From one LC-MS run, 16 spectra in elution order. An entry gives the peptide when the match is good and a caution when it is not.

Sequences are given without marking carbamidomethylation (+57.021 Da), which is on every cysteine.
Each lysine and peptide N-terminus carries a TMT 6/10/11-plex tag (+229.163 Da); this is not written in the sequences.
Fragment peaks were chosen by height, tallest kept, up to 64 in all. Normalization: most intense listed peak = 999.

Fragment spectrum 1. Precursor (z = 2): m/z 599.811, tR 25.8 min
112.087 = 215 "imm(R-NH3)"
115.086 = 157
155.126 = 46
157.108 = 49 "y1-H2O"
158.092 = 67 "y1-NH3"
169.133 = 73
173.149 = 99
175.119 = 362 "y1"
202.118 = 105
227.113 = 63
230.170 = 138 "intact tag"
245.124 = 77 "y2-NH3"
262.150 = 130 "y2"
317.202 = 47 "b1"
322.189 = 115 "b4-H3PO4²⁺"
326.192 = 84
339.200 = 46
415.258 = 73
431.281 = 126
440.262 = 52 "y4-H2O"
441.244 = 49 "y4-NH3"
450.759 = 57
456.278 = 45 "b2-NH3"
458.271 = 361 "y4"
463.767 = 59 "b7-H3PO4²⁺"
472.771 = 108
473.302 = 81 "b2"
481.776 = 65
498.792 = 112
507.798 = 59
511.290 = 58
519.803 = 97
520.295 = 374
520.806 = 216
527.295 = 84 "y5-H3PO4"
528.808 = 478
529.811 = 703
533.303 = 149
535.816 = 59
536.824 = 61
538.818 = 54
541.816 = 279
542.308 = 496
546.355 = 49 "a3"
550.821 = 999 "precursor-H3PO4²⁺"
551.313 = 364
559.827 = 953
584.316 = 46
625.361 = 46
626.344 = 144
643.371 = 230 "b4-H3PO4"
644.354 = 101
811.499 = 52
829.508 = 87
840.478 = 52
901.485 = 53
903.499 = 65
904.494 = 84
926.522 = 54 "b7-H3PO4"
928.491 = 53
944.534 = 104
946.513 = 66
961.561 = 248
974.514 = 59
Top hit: SRTS(ph)PVSR 98%
Bond coverage: 5 of 7 | From protein: Serine/arginine repetitive matrix protein 2 (SRRM2, Q9UQ35) | Protein's organism: Homo sapiens

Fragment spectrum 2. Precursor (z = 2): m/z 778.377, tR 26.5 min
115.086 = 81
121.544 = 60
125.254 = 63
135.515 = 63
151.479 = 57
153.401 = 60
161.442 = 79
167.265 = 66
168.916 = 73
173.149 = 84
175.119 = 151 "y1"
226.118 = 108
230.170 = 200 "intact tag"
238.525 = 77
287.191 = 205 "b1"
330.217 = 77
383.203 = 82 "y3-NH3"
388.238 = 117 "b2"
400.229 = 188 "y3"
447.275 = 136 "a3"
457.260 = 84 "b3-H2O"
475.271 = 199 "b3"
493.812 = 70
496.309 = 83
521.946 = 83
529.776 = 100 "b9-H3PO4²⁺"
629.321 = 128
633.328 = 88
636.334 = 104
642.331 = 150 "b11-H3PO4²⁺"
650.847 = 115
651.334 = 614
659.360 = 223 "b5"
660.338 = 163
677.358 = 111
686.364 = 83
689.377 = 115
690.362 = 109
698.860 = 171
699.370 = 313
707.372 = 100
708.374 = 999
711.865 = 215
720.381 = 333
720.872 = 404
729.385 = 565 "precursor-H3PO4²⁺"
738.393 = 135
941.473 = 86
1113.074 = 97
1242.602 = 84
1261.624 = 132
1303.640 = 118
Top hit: GTSPSS(ph)SSRPQR 30%; alternatively GTSPSSS(ph)SRPQR 30%; alternatively GTSPSSSS(ph)RPQR 30%; alternatively GTSPS(ph)SSSRPQR 5%
From protein: Nuclear pore complex protein Nup93 (NUP93, Q8N1F7) | Protein's organism: Homo sapiens

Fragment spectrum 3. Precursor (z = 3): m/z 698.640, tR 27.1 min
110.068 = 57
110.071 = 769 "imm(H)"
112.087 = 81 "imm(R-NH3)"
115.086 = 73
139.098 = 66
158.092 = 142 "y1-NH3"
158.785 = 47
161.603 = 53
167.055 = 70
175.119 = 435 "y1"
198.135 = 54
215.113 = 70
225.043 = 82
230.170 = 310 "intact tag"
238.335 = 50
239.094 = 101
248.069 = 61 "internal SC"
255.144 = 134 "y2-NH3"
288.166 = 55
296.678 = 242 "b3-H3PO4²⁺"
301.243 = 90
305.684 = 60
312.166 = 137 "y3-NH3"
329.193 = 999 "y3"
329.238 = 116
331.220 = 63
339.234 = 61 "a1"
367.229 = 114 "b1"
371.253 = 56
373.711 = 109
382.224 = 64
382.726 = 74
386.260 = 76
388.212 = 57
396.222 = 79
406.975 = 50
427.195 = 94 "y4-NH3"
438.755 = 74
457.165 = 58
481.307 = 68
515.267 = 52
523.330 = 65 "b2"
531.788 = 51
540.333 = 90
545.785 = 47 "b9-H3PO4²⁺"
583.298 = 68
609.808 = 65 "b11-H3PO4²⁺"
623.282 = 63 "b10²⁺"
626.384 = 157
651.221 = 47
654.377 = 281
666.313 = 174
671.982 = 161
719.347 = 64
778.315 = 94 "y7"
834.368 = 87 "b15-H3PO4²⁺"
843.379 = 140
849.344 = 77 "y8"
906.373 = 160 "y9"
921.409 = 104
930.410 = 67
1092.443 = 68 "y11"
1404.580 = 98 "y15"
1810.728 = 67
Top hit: HRS(ph)PSGAGEGASCSDGPR 95%
Bond coverage: 9 of 17 | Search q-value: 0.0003 | From protein: G protein-regulated inducer of neurite outgrowth 1 (GPRIN1, Q7Z2K8) | Protein's organism: Homo sapiens

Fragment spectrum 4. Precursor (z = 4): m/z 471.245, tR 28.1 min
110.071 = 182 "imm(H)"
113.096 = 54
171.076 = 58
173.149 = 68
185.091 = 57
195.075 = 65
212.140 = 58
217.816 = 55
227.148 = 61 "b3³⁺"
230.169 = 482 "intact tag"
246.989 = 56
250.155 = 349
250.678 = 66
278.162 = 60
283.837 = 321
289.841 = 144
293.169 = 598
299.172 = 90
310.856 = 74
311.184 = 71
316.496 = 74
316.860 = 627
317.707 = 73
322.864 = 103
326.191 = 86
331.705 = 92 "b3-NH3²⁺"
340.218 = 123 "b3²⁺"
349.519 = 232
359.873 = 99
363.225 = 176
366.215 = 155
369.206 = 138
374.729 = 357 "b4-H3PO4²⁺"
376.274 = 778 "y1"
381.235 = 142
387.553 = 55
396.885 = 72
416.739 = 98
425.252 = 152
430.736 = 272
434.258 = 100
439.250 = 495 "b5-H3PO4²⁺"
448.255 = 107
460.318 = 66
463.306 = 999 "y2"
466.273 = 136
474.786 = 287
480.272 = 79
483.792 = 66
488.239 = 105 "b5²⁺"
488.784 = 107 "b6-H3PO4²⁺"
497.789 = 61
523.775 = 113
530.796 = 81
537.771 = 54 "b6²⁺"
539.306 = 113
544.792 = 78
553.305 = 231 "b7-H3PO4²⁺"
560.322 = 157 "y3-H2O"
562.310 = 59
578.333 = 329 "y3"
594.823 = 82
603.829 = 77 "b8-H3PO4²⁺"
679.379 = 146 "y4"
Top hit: RRHS(ph)EVETDSK 99%
Bond coverage: 7 of 10 | From protein: Cell growth-regulating nucleolar protein (LYAR, Q9NX58) | Protein's organism: Homo sapiens

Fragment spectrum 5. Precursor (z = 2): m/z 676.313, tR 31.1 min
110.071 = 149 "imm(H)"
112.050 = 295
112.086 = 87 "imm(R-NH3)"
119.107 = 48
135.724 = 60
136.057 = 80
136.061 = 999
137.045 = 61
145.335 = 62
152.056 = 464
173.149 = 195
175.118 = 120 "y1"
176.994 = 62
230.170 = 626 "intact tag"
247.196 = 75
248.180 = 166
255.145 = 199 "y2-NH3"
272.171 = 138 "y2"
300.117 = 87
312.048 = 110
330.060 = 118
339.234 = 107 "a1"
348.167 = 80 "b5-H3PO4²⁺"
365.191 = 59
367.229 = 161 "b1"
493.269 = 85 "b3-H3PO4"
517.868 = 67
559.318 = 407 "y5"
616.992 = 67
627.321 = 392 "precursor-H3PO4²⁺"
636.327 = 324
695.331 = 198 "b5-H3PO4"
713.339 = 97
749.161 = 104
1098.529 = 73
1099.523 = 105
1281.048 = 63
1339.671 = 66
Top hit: HGS(ph)SDISSPR 80%; alternatively HGSS(ph)DISSPR 15%
From protein: BUD13 homolog (BUD13, Q9BRD0) | Protein's organism: Homo sapiens

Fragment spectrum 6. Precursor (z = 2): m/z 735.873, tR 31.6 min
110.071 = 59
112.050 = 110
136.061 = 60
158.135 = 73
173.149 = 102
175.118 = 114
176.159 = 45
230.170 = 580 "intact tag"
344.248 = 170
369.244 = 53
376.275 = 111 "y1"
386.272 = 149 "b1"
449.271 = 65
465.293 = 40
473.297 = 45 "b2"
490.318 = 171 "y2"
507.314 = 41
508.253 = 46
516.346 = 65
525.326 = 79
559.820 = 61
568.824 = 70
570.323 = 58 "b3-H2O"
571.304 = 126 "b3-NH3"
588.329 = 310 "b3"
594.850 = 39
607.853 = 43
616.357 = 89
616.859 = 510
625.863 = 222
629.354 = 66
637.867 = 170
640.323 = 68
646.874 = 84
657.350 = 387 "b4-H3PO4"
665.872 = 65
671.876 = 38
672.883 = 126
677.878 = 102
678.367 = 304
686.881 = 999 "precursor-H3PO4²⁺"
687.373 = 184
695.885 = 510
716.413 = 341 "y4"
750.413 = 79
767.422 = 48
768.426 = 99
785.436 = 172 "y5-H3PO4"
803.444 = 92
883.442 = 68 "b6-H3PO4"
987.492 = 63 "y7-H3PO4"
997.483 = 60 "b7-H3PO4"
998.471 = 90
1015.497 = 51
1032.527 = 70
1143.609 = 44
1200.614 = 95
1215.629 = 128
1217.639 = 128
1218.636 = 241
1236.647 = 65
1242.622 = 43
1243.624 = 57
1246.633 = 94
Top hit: RSDS(ph)PENK 99%
Bond coverage: 6 of 7 | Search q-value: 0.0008 | From protein: WW domain-containing adapter protein with coiled-coil (WAC, Q9BTA9) | Protein's organism: Homo sapiens

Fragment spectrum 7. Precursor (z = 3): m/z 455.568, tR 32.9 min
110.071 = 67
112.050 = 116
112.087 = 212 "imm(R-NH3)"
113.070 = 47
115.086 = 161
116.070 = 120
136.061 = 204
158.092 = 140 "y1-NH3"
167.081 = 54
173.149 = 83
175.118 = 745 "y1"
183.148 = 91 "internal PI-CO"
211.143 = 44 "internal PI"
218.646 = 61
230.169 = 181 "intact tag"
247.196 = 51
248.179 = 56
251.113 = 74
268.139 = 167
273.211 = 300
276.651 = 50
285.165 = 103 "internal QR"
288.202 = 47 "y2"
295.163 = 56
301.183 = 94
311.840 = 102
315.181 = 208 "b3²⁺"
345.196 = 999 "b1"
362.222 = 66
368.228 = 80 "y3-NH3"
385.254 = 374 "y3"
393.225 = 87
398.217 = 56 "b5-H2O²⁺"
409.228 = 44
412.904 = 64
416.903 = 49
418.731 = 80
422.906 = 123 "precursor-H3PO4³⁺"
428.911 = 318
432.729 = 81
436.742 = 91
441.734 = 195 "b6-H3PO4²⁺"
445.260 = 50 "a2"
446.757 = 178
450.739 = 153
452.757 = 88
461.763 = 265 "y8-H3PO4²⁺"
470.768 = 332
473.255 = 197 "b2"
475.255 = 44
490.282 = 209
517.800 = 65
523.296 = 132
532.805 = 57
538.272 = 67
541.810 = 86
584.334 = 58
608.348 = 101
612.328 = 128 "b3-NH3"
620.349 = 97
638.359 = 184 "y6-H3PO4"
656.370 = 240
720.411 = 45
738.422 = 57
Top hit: DQRPSS(ph)PIR 60%; alternatively DQRPS(ph)SPIR 35%
From protein: Zinc finger CCCH domain-containing protein 13 (ZC3H13, Q5T200) | Protein's organism: Homo sapiens

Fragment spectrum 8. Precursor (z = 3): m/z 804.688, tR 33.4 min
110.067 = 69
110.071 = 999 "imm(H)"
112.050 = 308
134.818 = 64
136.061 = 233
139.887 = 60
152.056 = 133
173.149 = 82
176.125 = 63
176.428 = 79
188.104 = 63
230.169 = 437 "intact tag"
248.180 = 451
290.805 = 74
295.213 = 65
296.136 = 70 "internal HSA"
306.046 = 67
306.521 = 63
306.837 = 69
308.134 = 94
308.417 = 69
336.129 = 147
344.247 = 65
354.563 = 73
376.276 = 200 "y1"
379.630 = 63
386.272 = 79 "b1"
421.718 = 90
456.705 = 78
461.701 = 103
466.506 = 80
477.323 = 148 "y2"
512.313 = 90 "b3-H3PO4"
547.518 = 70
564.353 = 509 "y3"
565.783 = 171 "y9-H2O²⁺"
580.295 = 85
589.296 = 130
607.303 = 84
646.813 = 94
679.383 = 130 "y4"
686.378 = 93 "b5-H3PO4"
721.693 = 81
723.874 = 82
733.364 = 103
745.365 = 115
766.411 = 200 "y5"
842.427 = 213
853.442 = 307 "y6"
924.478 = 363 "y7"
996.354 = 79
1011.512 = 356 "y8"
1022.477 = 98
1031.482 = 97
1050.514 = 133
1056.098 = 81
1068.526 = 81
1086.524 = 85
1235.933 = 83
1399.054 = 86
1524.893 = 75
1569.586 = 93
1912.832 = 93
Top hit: RGS(ph)SSSS(ph)PEHSASSDSTK 15%; alternatively RGS(ph)SSSSPEHS(ph)ASSDSTK 10%; alternatively RGSSSSS(ph)PEHS(ph)ASSDSTK 10%; alternatively RGS(ph)SSS(ph)SPEHSASSDSTK 10%

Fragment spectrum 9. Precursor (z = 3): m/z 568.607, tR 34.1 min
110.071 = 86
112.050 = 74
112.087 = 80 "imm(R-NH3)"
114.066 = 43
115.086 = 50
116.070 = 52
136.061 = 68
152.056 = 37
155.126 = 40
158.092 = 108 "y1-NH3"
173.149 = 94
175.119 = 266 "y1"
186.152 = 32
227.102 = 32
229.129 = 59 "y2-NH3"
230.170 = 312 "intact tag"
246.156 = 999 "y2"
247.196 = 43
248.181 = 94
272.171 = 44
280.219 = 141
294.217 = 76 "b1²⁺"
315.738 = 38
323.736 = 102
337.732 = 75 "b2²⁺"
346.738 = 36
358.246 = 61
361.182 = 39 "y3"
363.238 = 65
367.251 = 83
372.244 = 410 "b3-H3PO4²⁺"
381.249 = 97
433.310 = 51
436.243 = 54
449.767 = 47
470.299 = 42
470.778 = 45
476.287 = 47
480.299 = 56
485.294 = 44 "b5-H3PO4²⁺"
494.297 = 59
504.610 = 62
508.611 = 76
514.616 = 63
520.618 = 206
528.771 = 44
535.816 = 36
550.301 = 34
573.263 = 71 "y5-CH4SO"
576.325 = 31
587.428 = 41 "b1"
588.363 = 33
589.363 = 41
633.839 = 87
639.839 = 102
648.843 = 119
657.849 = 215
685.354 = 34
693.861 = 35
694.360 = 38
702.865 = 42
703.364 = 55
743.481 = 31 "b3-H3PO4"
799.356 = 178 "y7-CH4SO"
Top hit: KSS(ph)PEM(ox)EDAR 95%
Bond coverage: 5 of 9 | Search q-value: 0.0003 | From protein: Msx2-interacting protein (SPEN, Q96T58) | Protein's organism: Homo sapiens

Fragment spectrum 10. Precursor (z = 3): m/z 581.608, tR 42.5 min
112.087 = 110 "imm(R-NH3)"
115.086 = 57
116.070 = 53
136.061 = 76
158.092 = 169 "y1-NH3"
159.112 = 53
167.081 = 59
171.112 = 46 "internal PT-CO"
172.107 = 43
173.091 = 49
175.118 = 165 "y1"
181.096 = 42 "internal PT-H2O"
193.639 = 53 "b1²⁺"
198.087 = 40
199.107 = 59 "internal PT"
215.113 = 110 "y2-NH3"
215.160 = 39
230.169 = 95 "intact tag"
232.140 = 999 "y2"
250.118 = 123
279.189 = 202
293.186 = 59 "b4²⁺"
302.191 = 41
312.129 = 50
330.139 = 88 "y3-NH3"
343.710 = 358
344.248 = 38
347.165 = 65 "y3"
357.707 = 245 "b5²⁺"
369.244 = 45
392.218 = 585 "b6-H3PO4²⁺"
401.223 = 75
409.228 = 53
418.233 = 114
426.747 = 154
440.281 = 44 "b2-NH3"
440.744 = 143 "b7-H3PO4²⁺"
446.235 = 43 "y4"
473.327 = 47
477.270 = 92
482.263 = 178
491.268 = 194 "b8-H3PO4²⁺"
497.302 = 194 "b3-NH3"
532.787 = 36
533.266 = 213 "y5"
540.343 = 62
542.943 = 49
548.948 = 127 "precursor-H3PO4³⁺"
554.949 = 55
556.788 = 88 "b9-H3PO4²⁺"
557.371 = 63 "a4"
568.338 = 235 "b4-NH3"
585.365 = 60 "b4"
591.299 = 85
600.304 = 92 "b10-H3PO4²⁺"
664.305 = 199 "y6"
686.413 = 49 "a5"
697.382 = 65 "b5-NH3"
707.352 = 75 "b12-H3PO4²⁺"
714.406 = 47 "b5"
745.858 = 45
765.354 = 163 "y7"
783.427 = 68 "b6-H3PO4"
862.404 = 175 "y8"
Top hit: RAGAES(ph)PTMSVDGR 99%
Bond coverage: 11 of 13 | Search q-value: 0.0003 | From protein: Zinc finger protein 217 (ZNF217, O75362) | Protein's organism: Homo sapiens

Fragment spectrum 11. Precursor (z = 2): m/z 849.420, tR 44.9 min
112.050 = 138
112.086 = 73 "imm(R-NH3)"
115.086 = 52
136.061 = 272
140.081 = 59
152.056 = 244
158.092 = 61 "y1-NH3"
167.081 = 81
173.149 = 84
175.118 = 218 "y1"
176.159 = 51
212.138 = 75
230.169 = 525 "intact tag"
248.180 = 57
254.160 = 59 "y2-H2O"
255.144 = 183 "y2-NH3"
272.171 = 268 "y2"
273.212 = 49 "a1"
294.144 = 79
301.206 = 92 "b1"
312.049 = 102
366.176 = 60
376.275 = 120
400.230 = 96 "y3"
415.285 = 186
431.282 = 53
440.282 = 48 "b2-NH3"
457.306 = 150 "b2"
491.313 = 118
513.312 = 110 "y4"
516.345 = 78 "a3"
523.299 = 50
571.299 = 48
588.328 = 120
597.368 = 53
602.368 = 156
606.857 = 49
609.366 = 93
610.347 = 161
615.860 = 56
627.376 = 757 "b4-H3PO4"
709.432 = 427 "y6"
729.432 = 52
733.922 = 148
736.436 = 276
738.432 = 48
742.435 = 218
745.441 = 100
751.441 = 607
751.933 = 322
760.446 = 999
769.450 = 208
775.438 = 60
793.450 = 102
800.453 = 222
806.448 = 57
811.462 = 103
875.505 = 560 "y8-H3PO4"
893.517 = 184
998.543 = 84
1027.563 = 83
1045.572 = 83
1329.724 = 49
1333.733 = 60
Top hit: ARST(ph)PS(ph)PVLQPR 95%
Bond coverage: 7 of 11 | From protein: Histone-lysine N-methyltransferase, H3 lysine-79 specific (DOT1L, Q8TEK3) | Protein's organism: Homo sapiens

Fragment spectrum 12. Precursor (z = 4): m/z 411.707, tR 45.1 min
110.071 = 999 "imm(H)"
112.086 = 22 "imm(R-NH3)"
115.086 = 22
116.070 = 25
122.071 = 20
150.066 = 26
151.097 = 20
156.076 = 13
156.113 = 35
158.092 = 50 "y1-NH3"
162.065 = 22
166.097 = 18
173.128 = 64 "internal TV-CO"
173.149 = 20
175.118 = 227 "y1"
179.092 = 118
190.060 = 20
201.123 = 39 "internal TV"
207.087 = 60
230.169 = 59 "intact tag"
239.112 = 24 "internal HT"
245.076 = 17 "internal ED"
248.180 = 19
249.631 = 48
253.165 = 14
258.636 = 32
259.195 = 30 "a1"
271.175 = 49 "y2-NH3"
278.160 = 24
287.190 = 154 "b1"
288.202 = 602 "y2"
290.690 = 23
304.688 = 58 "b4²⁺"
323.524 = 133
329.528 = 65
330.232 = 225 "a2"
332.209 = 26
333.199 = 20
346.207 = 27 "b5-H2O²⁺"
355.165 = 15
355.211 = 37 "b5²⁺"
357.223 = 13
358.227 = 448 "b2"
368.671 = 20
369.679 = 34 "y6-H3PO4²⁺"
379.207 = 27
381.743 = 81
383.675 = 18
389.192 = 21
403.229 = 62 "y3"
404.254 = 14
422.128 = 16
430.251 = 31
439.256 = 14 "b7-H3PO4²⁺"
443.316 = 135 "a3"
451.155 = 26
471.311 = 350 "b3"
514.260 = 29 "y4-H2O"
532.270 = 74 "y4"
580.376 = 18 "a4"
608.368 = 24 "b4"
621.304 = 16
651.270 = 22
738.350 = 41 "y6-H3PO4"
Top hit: GALHTVS(ph)HEDIR 95%
Bond coverage: 9 of 11 | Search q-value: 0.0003 | From protein: Liprin-alpha-1 (PPFIA1, Q13136) | Protein's organism: Homo sapiens

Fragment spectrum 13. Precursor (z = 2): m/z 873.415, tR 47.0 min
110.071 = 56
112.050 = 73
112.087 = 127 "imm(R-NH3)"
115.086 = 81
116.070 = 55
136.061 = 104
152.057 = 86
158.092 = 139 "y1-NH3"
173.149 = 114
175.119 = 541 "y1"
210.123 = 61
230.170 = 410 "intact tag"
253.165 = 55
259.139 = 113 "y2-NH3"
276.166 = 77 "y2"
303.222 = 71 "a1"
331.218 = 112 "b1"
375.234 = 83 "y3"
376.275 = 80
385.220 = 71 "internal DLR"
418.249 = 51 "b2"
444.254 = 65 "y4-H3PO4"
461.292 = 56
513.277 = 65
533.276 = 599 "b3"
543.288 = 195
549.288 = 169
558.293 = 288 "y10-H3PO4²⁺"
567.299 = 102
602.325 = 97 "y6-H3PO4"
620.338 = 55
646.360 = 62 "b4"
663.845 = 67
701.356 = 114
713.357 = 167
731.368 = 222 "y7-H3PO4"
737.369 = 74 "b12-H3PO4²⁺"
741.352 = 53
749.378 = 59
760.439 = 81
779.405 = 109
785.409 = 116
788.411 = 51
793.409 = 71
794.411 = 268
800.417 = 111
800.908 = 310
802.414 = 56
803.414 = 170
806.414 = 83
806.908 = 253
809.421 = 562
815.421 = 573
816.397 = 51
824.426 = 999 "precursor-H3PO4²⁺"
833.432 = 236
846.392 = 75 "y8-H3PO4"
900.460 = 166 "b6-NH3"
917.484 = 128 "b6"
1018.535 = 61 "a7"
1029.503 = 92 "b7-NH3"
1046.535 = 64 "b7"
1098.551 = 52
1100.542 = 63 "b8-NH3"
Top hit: TSDLRDEASS(ph)VTR 90%; alternatively TSDLRDEAS(ph)SVTR 10%
Bond coverage: 9 of 12 | From protein: Zinc finger CCCH domain-containing protein 18 (ZC3H18, Q86VM9) | Protein's organism: Homo sapiens

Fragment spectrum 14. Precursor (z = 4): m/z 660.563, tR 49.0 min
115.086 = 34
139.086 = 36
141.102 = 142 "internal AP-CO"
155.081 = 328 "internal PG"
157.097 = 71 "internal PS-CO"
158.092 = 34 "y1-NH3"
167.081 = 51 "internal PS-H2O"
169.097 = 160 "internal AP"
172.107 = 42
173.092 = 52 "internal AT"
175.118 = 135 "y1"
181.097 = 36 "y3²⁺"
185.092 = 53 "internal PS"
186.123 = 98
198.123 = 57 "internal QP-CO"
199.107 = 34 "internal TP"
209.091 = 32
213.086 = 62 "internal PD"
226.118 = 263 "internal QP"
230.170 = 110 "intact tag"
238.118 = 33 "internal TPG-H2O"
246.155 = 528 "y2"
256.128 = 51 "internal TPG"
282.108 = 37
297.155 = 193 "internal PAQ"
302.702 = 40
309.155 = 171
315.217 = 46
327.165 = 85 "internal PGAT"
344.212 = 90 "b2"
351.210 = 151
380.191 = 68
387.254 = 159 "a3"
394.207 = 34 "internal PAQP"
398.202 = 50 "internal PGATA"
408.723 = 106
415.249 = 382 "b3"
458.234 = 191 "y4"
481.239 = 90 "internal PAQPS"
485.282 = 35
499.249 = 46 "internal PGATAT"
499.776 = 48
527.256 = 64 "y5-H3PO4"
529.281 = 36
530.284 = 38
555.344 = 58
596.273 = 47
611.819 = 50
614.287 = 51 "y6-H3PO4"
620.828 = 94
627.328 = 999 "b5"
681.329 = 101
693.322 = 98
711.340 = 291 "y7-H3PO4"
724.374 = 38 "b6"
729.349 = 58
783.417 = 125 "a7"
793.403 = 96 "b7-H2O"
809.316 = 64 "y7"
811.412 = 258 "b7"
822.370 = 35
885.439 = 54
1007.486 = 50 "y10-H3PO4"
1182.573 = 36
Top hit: GGAPDPSPGATATPGAPAQPSS(ph)PDAR 95%
Bond coverage: 10 of 25 | From protein: Zinc finger and BTB domain-containing protein 7A (ZBTB7A, O95365) | Protein's organism: Homo sapiens

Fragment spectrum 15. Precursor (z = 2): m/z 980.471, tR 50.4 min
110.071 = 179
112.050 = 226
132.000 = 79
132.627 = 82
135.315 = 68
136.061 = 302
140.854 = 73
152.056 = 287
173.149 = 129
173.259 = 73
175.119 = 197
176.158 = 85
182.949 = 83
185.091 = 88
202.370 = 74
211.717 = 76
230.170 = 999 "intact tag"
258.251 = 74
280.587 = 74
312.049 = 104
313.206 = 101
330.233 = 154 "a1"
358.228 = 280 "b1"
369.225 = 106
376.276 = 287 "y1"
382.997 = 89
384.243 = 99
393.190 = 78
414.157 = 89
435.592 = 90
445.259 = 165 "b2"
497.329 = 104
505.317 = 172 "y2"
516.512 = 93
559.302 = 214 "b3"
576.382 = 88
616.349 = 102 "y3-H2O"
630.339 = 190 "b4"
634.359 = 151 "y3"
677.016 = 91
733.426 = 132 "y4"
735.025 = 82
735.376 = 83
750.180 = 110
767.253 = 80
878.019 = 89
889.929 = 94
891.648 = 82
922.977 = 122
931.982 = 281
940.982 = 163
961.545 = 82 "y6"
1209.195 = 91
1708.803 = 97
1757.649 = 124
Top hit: QSNASS(ph)DVEVEEK 55%; alternatively QSNAS(ph)SDVEVEEK 45%
From protein: PC4 and SFRS1-interacting protein (PSIP1, O75475) | Protein's organism: Homo sapiens

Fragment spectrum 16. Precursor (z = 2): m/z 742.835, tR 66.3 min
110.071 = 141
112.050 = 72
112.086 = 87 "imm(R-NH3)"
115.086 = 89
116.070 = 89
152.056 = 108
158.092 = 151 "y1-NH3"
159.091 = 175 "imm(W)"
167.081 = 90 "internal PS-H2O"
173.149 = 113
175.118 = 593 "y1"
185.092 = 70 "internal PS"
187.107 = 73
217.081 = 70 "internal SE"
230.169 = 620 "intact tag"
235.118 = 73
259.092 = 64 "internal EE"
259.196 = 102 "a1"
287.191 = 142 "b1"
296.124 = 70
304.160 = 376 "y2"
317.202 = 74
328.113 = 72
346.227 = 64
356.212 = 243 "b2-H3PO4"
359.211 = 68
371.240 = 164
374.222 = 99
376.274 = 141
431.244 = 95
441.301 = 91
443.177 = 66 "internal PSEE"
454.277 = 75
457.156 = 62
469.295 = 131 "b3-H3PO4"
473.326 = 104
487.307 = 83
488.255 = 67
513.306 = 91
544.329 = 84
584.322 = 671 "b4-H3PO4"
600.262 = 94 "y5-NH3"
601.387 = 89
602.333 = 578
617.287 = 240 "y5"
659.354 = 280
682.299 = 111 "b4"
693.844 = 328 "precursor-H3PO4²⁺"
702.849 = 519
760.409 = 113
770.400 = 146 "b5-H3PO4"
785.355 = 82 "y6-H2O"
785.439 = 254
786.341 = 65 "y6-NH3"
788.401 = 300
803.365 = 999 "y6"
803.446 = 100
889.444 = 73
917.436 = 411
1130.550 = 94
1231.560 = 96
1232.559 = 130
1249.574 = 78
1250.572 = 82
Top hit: GS(ph)LDWPSEER 99%
Bond coverage: 5 of 9 | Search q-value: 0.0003 | From protein: Centrosomal protein of 170 kDa protein B (CEP170B, Q9Y4F5) | Protein's organism: Homo sapiens

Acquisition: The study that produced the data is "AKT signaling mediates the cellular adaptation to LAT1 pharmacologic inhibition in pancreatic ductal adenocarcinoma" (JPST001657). Species sampled: Homo sapiens. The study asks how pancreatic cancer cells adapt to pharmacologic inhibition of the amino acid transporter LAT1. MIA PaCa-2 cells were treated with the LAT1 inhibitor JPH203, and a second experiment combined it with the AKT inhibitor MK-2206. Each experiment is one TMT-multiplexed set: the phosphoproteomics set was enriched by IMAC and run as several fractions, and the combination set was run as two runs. Proteins were digested with trypsin. Run on Q Exactive.